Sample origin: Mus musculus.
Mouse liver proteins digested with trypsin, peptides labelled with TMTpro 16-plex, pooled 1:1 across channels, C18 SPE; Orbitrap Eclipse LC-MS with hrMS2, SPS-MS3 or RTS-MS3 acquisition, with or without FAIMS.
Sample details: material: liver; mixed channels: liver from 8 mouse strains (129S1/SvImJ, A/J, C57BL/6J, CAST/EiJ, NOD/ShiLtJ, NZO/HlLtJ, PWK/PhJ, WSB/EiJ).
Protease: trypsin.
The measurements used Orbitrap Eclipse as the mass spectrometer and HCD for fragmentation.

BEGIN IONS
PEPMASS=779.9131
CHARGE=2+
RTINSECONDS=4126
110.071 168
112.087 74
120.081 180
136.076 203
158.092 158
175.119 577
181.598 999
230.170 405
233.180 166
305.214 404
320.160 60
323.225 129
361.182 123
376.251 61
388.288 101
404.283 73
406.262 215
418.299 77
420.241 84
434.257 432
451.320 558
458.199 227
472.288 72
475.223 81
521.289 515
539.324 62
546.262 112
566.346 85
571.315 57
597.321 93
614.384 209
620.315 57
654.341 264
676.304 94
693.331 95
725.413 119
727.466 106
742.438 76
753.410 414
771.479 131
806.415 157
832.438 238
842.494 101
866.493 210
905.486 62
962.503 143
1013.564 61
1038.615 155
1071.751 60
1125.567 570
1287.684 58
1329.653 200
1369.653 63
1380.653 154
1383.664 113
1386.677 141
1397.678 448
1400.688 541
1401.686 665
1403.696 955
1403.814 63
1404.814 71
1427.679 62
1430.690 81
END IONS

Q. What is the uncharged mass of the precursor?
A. It is 1557.812 Da, since (m/z − 1.00728) × 2 gives that value.

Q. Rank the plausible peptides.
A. [TMTpro]-EYGVIFANGER (near certain, 99%)

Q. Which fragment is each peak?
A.
112.087 → imm(R-NH3)
120.081 → imm(F)
136.076 → imm(Y)
158.092 → y1-NH3
175.119 → y1
305.214 → cleaved tag
320.160 → internal YGV
361.182 → y3
406.262 → a1
434.257 → b1
458.199 → y4-NH3
475.223 → y4
546.262 → y5
597.321 → b2
654.341 → b3
676.304 → y6-NH3
693.331 → y6
725.413 → a4
753.410 → b4
806.415 → y7
866.493 → b5
905.486 → y8
962.503 → y9
1013.564 → b6
1125.567 → y10